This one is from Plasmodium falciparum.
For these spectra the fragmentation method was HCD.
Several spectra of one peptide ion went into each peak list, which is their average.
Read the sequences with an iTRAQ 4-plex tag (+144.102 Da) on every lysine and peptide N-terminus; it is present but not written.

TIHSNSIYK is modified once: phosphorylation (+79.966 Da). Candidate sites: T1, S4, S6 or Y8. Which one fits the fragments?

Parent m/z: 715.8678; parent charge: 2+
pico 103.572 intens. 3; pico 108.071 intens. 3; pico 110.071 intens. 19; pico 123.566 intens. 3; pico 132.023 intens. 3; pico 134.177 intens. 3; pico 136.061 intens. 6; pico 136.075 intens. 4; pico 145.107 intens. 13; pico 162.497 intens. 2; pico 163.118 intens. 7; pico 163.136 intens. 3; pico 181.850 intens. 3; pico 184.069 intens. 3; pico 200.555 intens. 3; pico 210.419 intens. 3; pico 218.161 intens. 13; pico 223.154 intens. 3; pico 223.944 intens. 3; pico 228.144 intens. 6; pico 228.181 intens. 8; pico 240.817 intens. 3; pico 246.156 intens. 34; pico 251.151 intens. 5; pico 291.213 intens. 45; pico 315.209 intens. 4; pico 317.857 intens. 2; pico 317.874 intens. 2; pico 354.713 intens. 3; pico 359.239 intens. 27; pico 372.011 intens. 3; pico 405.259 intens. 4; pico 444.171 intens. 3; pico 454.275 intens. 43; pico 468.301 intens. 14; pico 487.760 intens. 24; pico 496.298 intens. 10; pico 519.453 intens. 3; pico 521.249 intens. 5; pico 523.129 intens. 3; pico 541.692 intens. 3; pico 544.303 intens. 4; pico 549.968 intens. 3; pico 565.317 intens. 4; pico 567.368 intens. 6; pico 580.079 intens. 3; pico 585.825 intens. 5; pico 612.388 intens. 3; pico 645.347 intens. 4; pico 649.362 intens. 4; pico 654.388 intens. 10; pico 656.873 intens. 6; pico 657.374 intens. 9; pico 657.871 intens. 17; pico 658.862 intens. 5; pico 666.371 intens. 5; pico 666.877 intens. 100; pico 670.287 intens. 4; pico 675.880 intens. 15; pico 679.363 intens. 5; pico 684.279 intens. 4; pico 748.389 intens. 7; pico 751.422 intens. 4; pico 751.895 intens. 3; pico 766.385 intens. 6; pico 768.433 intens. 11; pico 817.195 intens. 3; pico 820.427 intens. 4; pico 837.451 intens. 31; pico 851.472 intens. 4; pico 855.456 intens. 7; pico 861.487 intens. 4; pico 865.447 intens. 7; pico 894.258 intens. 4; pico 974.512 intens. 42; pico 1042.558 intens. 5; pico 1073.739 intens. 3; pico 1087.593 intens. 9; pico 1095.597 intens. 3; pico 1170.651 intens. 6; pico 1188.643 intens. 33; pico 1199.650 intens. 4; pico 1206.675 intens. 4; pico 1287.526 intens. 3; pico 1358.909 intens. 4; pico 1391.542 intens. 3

There is a fit between y4 at 654.388 and y5 at 768.433 and S4, and none between y4 at 654.388 and y5 at 768.433 and S6. b1 at 246.156, b2 at 359.239 and b3 at 496.298 can be explained by S4 but not by T1. Localization to S4 is in line with y2 at 454.275, y4 at 654.388 and y5 at 768.433; localization to Y8 is not. The modification is placed on S4, which gives TIHS[+79.9663]NSIYK.

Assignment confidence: near certain
Ion assignments: y1 291.213, y2 454.275, y4 654.388, y5 768.433, b1 246.156, b2 359.239, b3 496.298, y6-H3PO4 837.451, y7-H3PO4 974.512, y7-H3PO4 2+ 487.760, y8-H3PO4 1087.593, y8-H3PO4 2+ 544.303, b4-H3PO4 565.317, b5-H3PO4 679.363, b6-H3PO4 766.385, a1 218.161, a3 468.301, p-H3PO4 2+ 666.877, int. IH-CO 223.154, int. IH 251.151, imm. H 110.071, imm. Y 136.075, cleaved tag 145.107